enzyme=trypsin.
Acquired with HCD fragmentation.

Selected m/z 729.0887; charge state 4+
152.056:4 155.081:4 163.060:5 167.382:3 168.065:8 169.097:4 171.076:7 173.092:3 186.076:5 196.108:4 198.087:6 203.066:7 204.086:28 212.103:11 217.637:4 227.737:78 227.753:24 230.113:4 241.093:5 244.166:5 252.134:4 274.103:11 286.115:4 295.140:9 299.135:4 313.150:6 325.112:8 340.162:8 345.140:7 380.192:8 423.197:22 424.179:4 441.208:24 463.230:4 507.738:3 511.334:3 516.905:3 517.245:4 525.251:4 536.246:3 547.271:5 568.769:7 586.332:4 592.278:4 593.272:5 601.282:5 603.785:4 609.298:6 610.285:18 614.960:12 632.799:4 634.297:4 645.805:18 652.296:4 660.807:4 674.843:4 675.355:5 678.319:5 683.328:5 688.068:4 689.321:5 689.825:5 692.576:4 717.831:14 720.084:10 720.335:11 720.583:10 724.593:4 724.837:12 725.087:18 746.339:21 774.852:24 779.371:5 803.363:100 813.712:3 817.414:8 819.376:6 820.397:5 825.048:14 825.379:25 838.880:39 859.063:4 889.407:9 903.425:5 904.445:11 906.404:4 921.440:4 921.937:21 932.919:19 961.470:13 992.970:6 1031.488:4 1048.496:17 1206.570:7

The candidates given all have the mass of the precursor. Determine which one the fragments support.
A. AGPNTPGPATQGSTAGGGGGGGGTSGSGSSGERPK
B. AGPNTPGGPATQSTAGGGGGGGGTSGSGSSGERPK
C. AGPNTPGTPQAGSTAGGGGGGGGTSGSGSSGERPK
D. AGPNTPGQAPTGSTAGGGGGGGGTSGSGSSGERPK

AGPNTPGGPATQSTAGGGGGGGGTSGSGSSGERPK, choice B. Count of matched b and y ions: 22 for A, 25 for B, 23 for C and 22 for D.

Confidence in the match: 99%
Assignments: 155.081 is int(GP), 169.097 is int(PA), 173.092 is int(AT), 212.103 is int(PN), 230.113 is int(TQ), 244.166 is y2, 274.103 is int(SGE), 295.140 is int(PNT-H2O), 313.150 is int(PNT), 340.162 is b4, 380.192 is int(PGGPA), 423.197 is b5-H2O, 424.179 is b5-NH3, 441.208 is b5, 516.905 is y19^3, 586.332 is y5, 593.272 is y22^3, 603.785 is y13^2, 634.297 is b8-H2O, 652.296 is b8, 660.807 is y15^2, 689.321 is y16^2, 689.825 is y16^2 13C, 717.831 is y17^2, 724.593 is parent-H2O^4, 724.837 is parent-NH3^4, 725.087 is parent-NH3^4 13C, 746.339 is y18^2, 774.852 is y19^2, 803.363 is y20^2, 817.414 is y8, 820.397 is b10, 825.048 is y30^3, 825.379 is y30^3 13C, 838.880 is y21^2, 889.407 is y22^2, 903.425 is b11-H2O, 904.445 is y9, 921.440 is b11, 932.919 is y23^2, 961.470 is y10, 1031.488 is b12-H2O, 1048.496 is y11, 1206.570 is y13